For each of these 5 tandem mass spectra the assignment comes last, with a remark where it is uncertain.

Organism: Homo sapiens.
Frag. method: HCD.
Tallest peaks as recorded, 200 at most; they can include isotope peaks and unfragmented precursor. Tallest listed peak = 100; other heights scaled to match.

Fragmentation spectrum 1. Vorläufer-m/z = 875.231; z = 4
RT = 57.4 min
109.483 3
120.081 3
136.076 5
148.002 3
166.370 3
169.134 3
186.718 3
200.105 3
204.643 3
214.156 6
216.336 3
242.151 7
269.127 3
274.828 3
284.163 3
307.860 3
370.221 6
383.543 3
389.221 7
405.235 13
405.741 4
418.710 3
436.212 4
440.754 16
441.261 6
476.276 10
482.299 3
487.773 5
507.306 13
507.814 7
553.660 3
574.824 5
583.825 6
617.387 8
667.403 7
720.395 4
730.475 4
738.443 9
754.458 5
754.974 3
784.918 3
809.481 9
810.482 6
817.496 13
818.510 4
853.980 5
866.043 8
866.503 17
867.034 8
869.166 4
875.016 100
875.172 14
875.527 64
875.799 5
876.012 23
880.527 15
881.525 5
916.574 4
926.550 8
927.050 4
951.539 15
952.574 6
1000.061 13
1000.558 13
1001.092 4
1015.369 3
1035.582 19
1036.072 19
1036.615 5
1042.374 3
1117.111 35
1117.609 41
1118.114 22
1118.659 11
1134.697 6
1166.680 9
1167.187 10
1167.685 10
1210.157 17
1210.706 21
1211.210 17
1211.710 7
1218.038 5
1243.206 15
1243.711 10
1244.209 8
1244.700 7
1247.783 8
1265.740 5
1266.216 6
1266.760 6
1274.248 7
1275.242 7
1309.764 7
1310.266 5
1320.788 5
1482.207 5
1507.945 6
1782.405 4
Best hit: [+42.0106]-AARLAAAAAAAQSVYAFSARPLAGGEPVSLGSLRGK - 0.90
Modified residues: acetylation on the N-terminus
Monoisotopic mass: 3496.8903 Da
Peak annotations: y8 817.496, y9 916.574, y10²⁺ 507.306, y20²⁺ 1000.061, y21²⁺ 1035.582, y22²⁺ 1117.111, y24²⁺ 1210.157, b7 667.403, b9 809.481, b9²⁺ 405.235, b10²⁺ 440.754, b11 951.539, b11²⁺ 476.276, b13²⁺ 583.825, b13-H2O²⁺ 574.824, LAG internal 242.151, PVS internal 284.163, F immonium 120.081, Y immonium 136.076, b9²⁺+i 405.741, b9+i 810.482, y20²⁺+i 1000.558, y22²⁺+i 1117.609, y22²⁺+2i 1118.114

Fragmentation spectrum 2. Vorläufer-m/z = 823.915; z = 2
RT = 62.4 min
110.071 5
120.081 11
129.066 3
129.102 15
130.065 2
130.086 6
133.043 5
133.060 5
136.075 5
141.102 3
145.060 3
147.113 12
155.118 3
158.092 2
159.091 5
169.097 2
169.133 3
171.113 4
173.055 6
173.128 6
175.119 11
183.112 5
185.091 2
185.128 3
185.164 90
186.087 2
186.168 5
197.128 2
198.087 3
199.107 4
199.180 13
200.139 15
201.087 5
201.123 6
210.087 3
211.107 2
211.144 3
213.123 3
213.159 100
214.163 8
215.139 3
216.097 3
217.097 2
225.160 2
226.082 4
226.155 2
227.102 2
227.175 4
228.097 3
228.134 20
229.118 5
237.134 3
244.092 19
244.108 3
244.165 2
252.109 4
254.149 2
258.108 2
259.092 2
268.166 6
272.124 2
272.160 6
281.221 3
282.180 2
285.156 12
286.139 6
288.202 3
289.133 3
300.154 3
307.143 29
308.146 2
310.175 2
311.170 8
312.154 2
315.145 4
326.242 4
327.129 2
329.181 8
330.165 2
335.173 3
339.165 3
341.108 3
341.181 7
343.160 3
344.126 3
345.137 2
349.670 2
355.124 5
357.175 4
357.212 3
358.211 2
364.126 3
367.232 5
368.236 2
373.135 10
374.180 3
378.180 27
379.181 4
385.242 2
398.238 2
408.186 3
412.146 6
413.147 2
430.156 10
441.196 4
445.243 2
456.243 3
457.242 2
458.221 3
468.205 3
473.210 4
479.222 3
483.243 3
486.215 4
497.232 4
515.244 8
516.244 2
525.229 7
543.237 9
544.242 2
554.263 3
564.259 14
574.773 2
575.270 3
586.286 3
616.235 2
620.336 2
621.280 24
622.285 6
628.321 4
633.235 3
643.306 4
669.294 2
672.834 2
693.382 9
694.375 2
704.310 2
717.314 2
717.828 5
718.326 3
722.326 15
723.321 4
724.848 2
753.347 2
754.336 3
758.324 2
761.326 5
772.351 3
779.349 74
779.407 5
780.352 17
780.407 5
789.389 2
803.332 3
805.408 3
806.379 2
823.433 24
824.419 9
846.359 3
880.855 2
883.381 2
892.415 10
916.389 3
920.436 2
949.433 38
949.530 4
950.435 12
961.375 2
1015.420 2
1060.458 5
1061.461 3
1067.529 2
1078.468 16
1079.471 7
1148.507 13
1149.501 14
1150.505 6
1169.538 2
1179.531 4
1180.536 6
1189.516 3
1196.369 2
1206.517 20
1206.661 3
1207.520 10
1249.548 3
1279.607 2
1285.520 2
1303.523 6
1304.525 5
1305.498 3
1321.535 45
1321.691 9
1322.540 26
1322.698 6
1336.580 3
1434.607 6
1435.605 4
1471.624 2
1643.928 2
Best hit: VLIN[+0.9840]GAEGIGTGWAC[+57.0215]K - 0.99
Modified residues: deamidation on N4 and carbamidomethylation on C15
Monoisotopic mass: 1645.8134 Da
Peak annotations: y1 147.113, y2 307.143, y3 378.180, y4 564.259, y5 621.280, y6 722.326, y7 779.349, y11²⁺ 575.270, b2 213.159, b3 326.242, y1-H2O 129.102, y1-NH3 130.086, y2-H2O 289.133, a2 185.164, GA internal 129.066, N[+0.9840]G-CO internal 145.060, GI internal 171.113, N[+0.9840]G internal 173.055, GTG-H2O internal 198.087, LI-CO internal 199.180, AE internal 201.087, IN[+0.9840]-CO internal 201.123, GTG internal 216.097, LI internal 227.175, GIG internal 228.134, IN[+0.9840] internal 229.118, N[+0.9840]GA internal 244.092, GW internal 244.108, IGT-H2O internal 254.149, GAE internal 258.108, IGT internal 272.160, IN[+0.9840]G internal 286.139, EGI internal 300.154, GWA internal 315.145, GIGT internal 329.181, IN[+0.9840]GA internal 357.175, N[+0.9840]GAE internal 373.135, C(cam) immonium 133.043, W immonium 159.091, a2+i 186.168, b2+i 214.163, y2+i 308.146, y3+i 379.181, y5+i 622.285, y7+i 780.352

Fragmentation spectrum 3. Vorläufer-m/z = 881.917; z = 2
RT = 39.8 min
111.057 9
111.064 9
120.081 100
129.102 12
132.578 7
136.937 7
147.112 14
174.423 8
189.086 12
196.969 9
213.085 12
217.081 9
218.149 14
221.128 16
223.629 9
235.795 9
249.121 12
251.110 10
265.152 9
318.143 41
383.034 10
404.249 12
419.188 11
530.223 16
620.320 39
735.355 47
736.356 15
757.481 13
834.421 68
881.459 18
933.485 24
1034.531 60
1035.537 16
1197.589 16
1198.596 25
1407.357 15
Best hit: STFTEYTVVDESSVAK - 0.99
Modified residues: none
Monoisotopic mass: 1761.8309 Da
Peak annotations: y1 147.112, y2 218.149, y4 404.249, y6 620.320, y7 735.355, y8 834.421, y9 933.485, y10 1034.531, y11 1197.589, b2 189.086, y1-H2O 129.102, b3-H2O 318.143, b4-H2O 419.188, ES internal 217.081, TF-CO internal 221.128, TF internal 249.121, F immonium 120.081, y7+i 736.356, y10+i 1035.537

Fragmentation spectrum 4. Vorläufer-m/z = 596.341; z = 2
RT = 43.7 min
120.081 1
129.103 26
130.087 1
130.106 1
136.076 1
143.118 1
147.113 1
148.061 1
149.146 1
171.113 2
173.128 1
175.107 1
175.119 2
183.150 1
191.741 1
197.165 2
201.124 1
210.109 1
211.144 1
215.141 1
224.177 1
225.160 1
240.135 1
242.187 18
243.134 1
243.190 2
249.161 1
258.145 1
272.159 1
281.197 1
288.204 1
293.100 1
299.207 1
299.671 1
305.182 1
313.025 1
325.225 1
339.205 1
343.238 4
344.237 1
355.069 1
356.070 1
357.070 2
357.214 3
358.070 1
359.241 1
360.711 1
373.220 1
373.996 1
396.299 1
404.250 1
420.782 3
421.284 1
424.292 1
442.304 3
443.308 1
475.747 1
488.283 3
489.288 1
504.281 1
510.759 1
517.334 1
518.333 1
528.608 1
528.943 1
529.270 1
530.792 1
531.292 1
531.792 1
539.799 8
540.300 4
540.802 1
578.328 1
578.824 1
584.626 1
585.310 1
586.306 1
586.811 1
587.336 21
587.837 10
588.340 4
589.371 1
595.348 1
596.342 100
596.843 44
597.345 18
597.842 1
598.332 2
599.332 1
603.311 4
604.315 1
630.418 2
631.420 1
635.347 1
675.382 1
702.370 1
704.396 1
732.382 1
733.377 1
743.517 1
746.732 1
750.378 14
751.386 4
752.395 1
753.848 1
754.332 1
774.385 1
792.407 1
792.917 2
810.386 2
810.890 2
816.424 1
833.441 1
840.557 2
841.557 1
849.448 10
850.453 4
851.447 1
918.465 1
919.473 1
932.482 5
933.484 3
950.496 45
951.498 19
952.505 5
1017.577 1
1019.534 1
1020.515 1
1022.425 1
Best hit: LKTVFDEAIR - 0.99
Modified residues: none
Monoisotopic mass: 1190.6659 Da
Peak annotations: y1 175.119, y2 288.204, y3 359.241, y4 488.283, y5 603.311, y6 750.378, y7 849.448, y8 950.496, y8²⁺ 475.747, y9²⁺ 539.799, b2 242.187, b3 343.238, b4 442.304, b5 589.371, b6 704.396, b7 833.441, y8-H2O 932.482, y9-H2O²⁺ 530.792, b2-H2O 224.177, b2-NH3 225.160, b3-H2O 325.225, b4-H2O 424.292, precursor-H2O²⁺ 587.336, precursor²⁺ 596.342, TV-CO internal 173.128, TV internal 201.124, F immonium 120.081, b2+i 243.190, b3+i 344.237, b4+i 443.308, y4+i 489.288, y9²⁺+i 540.300, y9²⁺+2i 540.802, precursor-H2O²⁺+i 587.837, precursor-H2O²⁺+2i 588.340, precursor²⁺+i 596.843, precursor²⁺+2i 597.345, precursor²⁺+3i 597.842, y5+i 604.315, y6+i 751.386, y6+2i 752.395, y7+i 850.453, y8-H2O+i 933.484, y8+i 951.498, y8+2i 952.505

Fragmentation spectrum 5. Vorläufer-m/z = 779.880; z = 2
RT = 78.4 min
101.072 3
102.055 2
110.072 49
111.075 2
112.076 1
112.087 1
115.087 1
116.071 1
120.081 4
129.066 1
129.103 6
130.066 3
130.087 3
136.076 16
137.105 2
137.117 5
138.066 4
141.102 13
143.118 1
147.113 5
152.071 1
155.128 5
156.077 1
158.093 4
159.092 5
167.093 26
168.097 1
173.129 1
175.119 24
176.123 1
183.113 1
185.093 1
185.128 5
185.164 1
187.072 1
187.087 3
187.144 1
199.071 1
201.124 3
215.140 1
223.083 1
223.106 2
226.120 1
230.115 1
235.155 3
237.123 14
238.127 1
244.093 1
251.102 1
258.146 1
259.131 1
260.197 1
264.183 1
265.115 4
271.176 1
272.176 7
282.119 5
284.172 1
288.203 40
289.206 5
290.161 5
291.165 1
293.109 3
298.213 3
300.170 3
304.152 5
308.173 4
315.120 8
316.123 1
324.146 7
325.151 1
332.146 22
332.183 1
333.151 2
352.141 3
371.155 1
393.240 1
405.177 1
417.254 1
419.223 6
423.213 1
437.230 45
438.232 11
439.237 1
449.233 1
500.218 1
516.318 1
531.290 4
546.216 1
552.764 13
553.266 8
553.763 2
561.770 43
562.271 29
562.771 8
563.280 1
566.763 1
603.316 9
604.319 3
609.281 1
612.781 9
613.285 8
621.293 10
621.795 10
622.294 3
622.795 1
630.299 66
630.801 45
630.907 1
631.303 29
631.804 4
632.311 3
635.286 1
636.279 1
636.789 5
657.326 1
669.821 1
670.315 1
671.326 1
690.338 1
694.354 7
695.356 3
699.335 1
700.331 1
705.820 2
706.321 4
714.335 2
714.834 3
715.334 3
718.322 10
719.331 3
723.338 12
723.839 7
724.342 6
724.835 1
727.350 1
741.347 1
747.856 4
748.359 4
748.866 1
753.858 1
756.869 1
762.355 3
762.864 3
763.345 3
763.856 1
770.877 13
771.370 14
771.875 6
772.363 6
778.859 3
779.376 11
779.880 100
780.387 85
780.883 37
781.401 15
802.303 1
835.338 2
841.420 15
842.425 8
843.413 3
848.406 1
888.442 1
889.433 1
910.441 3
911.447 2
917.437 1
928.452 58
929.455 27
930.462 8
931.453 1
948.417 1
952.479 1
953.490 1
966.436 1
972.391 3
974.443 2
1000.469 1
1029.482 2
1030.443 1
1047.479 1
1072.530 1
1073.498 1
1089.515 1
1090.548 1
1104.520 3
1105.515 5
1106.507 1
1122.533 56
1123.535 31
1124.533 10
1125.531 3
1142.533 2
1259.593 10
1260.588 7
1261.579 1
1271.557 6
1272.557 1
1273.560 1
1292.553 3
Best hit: [+42.0106]-C[+57.0215]PHPPSAQWPALR - 0.40
Peak annotations: y1 175.119, y2 288.203, b11 1271.557, b11²⁺ 636.279, y1-NH3 158.093, y2-NH3 271.176, precursor-H2O²⁺ 770.877, precursor-NH3²⁺ 771.370, precursor²⁺ 779.880, Q immonium 101.072, H immonium 110.072, R-NH3 immonium 112.087, W immonium 159.092, H immonium+i 111.075, y1+i 176.123, y2+i 289.206, precursor-NH3²⁺+i 771.875, precursor²⁺+i 780.387, precursor²⁺+2i 780.883, b11+i 1272.557, b11+2i 1273.560